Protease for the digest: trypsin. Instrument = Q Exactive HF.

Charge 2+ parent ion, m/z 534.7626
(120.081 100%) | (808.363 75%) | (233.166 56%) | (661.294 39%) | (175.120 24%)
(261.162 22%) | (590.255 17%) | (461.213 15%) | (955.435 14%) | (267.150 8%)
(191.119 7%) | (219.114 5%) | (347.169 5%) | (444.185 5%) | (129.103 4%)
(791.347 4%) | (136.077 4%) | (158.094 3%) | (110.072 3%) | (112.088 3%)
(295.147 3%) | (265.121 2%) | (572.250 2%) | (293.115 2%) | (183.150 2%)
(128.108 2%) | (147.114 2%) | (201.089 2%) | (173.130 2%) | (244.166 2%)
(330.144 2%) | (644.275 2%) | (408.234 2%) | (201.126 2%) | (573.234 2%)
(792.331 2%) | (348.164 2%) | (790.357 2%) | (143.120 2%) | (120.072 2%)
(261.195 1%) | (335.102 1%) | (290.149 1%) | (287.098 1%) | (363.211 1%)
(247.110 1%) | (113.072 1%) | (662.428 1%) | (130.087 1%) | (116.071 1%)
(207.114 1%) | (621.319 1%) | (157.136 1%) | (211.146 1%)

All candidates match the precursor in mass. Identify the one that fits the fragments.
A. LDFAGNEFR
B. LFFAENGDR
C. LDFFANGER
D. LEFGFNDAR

B - LFFAENGDR. b and y ion matches: 3 for A, 10 for B, 3 for C and 2 for D.

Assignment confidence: firm, 99%
Peak assignments: F immonium at 120.08, y7 at 808.36, a2 at 233.17, y6 at 661.29, y1 at 175.12, b2 at 261.16, y5 at 590.26, y4 at 461.21, y8 at 955.44, internal-FF-CO at 267.15, internal-FA-CO at 191.12, internal-FA at 219.11, y3 at 347.17, y4-NH3 at 444.19, y1-NH3 at 158.09, R-NH3 immonium at 112.09, internal-FF at 295.15, y5-H2O at 572.25, internal-AE at 201.09, y3-NH3 at 330.14, b3 at 408.23, y5-NH3 at 573.23, y7-H2O at 790.36, y2 at 290.15, internal-NGD at 287.10